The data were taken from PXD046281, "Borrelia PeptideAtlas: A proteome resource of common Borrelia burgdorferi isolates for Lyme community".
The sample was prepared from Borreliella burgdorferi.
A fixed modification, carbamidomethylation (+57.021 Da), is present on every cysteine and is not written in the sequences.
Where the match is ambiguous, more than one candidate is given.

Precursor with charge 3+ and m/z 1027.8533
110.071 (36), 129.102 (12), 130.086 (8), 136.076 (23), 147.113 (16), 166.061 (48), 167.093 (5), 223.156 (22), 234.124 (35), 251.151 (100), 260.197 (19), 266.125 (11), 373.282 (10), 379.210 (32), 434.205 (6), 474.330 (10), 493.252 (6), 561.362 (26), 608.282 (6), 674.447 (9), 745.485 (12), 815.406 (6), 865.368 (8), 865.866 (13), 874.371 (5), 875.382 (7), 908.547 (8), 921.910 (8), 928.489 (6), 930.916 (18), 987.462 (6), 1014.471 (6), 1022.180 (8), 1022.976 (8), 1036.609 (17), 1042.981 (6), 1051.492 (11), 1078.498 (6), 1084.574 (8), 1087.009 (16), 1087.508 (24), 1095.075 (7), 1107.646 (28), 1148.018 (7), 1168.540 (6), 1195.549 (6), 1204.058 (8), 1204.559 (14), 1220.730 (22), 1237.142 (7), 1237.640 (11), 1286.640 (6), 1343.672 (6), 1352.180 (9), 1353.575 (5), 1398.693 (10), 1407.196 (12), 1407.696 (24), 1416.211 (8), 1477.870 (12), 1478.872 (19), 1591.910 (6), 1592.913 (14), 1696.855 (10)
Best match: no reliable match